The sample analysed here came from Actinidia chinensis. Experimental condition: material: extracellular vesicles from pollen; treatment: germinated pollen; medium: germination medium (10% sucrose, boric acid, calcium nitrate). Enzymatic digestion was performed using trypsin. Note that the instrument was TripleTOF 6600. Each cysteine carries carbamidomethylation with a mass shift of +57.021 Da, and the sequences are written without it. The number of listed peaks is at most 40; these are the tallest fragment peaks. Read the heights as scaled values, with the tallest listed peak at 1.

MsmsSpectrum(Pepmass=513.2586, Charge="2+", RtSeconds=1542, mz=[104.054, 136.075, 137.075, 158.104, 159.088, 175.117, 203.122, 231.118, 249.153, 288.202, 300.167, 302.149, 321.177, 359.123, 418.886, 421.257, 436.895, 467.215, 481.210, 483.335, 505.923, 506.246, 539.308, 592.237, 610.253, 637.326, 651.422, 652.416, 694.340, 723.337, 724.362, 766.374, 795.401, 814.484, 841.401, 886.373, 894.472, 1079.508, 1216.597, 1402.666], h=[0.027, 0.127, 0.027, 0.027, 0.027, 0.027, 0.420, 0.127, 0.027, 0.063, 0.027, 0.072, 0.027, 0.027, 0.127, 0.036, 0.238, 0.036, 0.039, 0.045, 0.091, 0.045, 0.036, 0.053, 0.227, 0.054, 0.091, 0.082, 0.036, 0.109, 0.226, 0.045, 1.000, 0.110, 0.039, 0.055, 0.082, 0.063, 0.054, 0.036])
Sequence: MVASTDFVR
Probability correct: 0.99
Elemental formula: C44H72N12O14S
Calculated monoisotopic mass: 1024.5012 Da
Share of listed intensity explained: 50%
Precursor neutral mass: 1024.503 Da
Order not fixed by the main ion series: T5-D6, F7-V8
Ions assigned: [(795.40, "y7"), (203.12, "a2"), (724.36, "y6"), (231.12, "b2"), (894.47, "y8"), (302.15, "b3"), (637.33, "y5"), (421.26, "y3"), (104.05, "immonium M"), (175.12, "y1")]